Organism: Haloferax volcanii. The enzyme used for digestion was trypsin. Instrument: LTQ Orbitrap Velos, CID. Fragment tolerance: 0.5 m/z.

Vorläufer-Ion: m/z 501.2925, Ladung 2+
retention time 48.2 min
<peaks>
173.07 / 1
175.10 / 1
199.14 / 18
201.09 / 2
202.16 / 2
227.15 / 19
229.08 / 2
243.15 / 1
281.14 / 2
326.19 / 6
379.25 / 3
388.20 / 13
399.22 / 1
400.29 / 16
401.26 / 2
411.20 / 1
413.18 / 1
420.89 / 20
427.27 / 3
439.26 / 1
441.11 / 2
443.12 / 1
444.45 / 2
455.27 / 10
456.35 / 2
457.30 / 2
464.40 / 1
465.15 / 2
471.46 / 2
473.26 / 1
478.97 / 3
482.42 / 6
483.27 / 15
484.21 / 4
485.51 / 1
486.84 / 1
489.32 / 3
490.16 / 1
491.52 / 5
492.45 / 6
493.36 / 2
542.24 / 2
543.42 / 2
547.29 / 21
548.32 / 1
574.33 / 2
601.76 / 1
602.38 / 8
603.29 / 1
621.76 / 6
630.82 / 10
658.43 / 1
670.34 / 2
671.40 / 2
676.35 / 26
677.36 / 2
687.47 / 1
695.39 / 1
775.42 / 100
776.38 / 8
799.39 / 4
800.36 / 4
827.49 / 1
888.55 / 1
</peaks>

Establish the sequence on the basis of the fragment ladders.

Precursor: m/z 501.2925; charge: 2+; neutral mass: 1000.570 Da.

From the C-terminus, the y series, with water plus one proton (19.018) as its origin:
y? 400.29: +381.27 = a gap, left open
y? 547.29: +147.00 = F
y? 676.35: +129.06 = E
y? 775.42: +99.07 = V
Difference between MH+ and the last y ion: 226.16 = maybe E + P, or L/I + L/I; order not shown

b ions: N-terminus first, starting mass one proton (1.007):
b2 227.15: +226.14 = maybe E + P, or L/I + L/I; order not shown
b3 326.19: +99.04 = V
b4 455.27: +129.08 = E
b5 602.38: +147.11 = F
The whole peptide (MH+ - H2O) lies 381.19 above the last b ion, matching a gap, left open

These steps get as far as (226.14 Da)VEF(381.27 Da), leaving the gaps open.

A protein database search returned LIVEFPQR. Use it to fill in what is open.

226.14 Da is LI, whose residues add up to 226.168.
381.27 Da is PQR, whose residues add up to 381.212.
The peptide's calculated mass is 1000.571 Da.

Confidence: 99%
Explained peaks:
400.29: y3
547.29: y4
676.35: y5
775.42: y6
388.20: y6²⁺
227.15: b2
326.19: b3
455.27: b4
602.38: b5
199.14: a2
427.27: a4
492.45: prec-H2O²⁺
401.26: y3 isotope
456.35: b4 isotope
548.32: y4 isotope
603.29: b5 isotope
677.36: y5 isotope
776.38: y6 isotope